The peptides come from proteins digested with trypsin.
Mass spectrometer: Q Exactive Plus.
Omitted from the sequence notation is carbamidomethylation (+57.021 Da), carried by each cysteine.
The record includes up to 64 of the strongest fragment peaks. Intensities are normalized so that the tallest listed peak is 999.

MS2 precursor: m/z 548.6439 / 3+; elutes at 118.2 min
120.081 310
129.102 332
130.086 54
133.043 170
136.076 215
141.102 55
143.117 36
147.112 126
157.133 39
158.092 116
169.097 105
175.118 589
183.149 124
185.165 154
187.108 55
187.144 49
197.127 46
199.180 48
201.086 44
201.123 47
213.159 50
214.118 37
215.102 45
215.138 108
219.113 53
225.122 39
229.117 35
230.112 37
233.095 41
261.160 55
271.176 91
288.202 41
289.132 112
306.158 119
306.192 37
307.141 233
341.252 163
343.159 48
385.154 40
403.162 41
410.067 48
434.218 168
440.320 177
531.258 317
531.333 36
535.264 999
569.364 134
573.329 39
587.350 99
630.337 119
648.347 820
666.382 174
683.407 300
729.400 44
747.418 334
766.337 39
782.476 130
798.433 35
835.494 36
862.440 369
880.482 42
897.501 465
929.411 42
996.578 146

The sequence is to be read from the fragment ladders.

The precursor at m/z 548.6439, charge 3+, has a neutral mass of 1642.910 Da.

y series, C-terminal end first, starting from the mass of water plus a proton (19.018):
y1 175.118: +156.100 = R
y2 306.158: +131.040 = M
y3 434.218: +128.060 = Q
y4 535.264: +101.046 = T
y5 648.347: +113.083 = L/I
y6 747.418: +99.071 = V
y7 862.440: +115.022 = D
What remains between the final y ion and the whole peptide (MH+)? 781.48 = a stretch that the mass alone does not identify

For the b series, read from the N-terminus and start from a proton (1.007):
b? 341.252: +340.245 = a stretch that the mass alone does not identify
b? 440.320: +99.068 = V
b? 569.364: +129.044 = E
b? 683.407: +114.043 = N
b? 782.476: +99.069 = V
b? 897.501: +115.025 = D
b? 996.578: +99.077 = V

From these steps alone: <340.245>VENVDVLTQMR. Leu and Ile weigh the same, so both are written L.

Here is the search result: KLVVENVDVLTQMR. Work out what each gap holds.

- KLV: calculated 340.247, observed 340.245
The whole peptide comes to 1642.908 Da, against 1642.910 measured.

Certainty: almost certain
Ions assigned: 175.118: y1 +R, 306.158: y2 +M, 434.218: y3 +Q, 535.264: y4 +T, 648.347: y5 +L, 747.418: y6 +V, 862.440: y7 +D, 341.252: b3 +KLV, 440.320: b4 +V, 569.364: b5 +E, 683.407: b6 +N, 782.476: b7 +V, 897.501: b8 +D, 996.578: b9 +V, 158.092: y1-NH3, 289.132: y2-NH3, 630.337: y5-H2O, 729.400: y6-H2O, 666.382: b6-NH3, 880.482: b8-NH3, 185.165: int(LV-CO), 187.108: int(VD-CO), 187.144: int(LT-CO), 197.127: int(LT-H2O), 201.123: int(VE-CO), 213.159: int(LV), 214.118: int(NV), 215.102: int(VD), 215.138: int(LT), 229.117: int(VE), 230.112: int(TQ), 343.159: int(VEN)